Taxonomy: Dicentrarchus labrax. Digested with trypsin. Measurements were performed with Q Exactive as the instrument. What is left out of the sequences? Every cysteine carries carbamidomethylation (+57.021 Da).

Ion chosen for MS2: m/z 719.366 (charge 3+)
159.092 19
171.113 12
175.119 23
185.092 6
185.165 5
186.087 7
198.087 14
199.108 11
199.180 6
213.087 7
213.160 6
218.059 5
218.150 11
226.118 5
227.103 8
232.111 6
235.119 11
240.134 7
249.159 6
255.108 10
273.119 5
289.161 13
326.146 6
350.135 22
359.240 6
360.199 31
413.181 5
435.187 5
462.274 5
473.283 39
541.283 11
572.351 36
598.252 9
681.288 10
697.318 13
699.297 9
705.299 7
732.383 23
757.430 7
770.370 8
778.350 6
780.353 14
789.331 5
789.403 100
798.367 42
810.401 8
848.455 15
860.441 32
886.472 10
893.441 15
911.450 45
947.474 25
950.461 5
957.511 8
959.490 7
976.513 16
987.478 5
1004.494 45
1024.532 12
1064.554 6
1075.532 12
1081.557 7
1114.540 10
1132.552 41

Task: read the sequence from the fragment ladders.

Precursor (3+) at m/z 719.366: neutral mass 2155.076 Da.

Start at 19.018 (water plus a proton) and follow the y series from the C-terminus:
y1 175.119: +156.101 = R
y2 289.161: +114.042 = N
y3 360.199: +71.038 = A
y4 473.283: +113.084 = L/I
y5 572.351: +99.068 = V
y6 732.383: +160.032 = C(+57.02)
y7 789.403: +57.020 = G
y8 860.441: +71.038 = A
y9 947.474: +87.033 = S
y10 1004.494: +57.020 = G
y11 1075.532: +71.038 = A
y12 1132.552: +57.020 = G
MH+ minus the last y ion: 1023.53 = an unassigned stretch

b ladder from the N-terminus, baseline proton = 1.007:
b2 199.108: +198.101 = a gap that could be P + T
b(n) 699.297: +500.189 = an unassigned stretch
b(n) 798.367: +99.070 = V
b(n) 911.450: +113.083 = L/I
b(n) 1024.532: +113.082 = L/I
b(n) 1081.557: +57.025 = G

Partial sequence: [gap 198.101][gap 500.189]VLLGAGSAGCVLANR. Mass does not tell L from I, so L stands for either.

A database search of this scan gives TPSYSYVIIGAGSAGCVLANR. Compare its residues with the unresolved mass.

198.101 Da is TP, whose residues add up to 198.100.
500.189 Da is SYSY, whose residues add up to 500.191.
The peptide's calculated mass is 2155.073 Da.

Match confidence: confident
Peaks accounted for:
ion	m/z
y1	175.12
y2	289.16
y3	360.20
y4	473.28
y5	572.35
y6	732.38
y7	789.40
y8	860.44
y9	947.47
y10	1004.49
y11	1075.53
y12	1132.55
b2	199.11
b6	699.30
b7	798.37
b8	911.45
b9	1024.53
b10	1081.56
y12-H2O	1114.54
b6-H2O	681.29
b7-H2O	780.35
b8-H2O	893.44
a2	171.11
a7	770.37
int PS	185.09
int VI-CO	185.17
int AN	186.09
int VI	213.16
int GC	218.06
int GAGS	273.12
int PSYS	435.19
int PSYSY	598.25
int PSYSYV	697.32